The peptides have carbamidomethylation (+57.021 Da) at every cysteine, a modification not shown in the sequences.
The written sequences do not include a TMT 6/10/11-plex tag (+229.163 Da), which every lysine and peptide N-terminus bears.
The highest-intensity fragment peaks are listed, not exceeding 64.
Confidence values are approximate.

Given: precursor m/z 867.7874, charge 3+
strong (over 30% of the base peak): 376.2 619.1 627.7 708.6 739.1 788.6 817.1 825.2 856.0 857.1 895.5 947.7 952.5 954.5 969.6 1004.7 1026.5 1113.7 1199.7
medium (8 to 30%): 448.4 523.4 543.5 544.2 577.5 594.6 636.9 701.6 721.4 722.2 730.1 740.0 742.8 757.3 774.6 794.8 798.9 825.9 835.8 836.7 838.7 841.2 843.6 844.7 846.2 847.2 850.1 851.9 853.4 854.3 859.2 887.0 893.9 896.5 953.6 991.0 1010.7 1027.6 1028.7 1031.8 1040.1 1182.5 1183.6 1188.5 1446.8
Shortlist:
#1 VGTSFPHESTFGVGNFNAFK [almost certain]
Mods: only the fixed ones
Formula: C115[13C]8H179N27[15N]2O33
Calculated monoisotopic mass: 2600.3429 Da
Share of listed intensity explained: 42%
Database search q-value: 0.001
Source protein: Vasculin (GPBP1, Q86WP2)
Protein positions: 234-253
Taxon: Homo sapiens
Precursor neutral mass: 2600.340 Da
Order not shown by the fragments: V1-F5, P6-T10, N15-F16
Peak assignments: y1 376.2; y2 523.4; y3 594.6; y15+++ or b10-H2O++ 627.7; b10++ 636.9; b11-H2O++ 701.6; y4 708.6; b5 721.4; b12-H2O++ 730.1; b12++ 739.1; b13++ 788.6; b14++ 817.1; b16++ 947.7; y6 969.6; b17++ 1004.7; y7 1026.5; y7 isotope 1027.6; b18++ 1040.1; b19++ 1113.7; y9 1182.5; y9 isotope 1183.6

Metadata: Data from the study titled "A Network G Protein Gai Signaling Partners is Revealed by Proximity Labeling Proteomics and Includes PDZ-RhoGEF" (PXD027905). Sample from Homo sapiens. Protein cleavage by trypsin. Instrument: Orbitrap Fusion; fragmentation: CID. Fragments were measured at unit resolution, so match them within 0.5 m/z.